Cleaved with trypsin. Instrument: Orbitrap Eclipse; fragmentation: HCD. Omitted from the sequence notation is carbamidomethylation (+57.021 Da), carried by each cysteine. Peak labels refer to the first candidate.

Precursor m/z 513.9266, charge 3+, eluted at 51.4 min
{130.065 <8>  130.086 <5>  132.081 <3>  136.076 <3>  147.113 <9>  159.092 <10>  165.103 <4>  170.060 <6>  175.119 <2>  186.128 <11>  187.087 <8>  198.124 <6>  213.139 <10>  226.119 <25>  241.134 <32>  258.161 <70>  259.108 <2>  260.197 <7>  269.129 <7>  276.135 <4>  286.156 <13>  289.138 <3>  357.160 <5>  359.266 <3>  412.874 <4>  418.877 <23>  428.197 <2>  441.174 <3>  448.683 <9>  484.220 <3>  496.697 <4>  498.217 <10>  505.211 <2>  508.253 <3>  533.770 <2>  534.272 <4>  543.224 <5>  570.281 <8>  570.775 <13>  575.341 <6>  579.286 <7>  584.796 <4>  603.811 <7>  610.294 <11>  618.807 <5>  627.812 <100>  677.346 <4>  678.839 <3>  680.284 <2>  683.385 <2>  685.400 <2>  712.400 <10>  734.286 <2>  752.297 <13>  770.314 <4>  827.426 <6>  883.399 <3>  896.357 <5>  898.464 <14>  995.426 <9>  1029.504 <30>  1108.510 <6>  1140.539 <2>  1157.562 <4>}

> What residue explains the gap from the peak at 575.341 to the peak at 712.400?
Between the peaks lies a gap of 137.059, matching histidine (H), for which the residue mass is 137.059.

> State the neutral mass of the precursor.
By the relation M = (m/z − 1.00728) × 3, M is 1538.758 Da.

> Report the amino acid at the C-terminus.
Lysine, K.

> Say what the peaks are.
147.113 (y1 +K); 260.197 (y2 +L); 359.266 (y3 +V); 575.341 (y5 +SE); 712.400 (y6 +H); 827.426 (y7 +D); 898.464 (y8 +A); 1029.504 (y9 +M); 1157.562 (y10 +Q); 579.286 (y10^2+); 627.812 (y11^2+ +P); 418.877 (y11^3+); 677.346 (y12^2+ +V); 286.156 (b2 +WV); 130.086 (y1-NH3); 1140.539 (y10-NH3); 570.281 (y10-H2O^2+); 570.775 (y10-NH3^2+); 618.807 (y11-H2O^2+); 258.161 (a2); 508.253 (p-NH3^3+); 198.124 (internal PQ-CO); 226.119 (internal PQ); 357.160 (internal PQM); 428.197 (internal PQMA); 543.224 (internal PQMAD); 680.284 (internal PQMADH); 159.092 (immonium W)

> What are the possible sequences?
WVPQMADHSEVLK, very high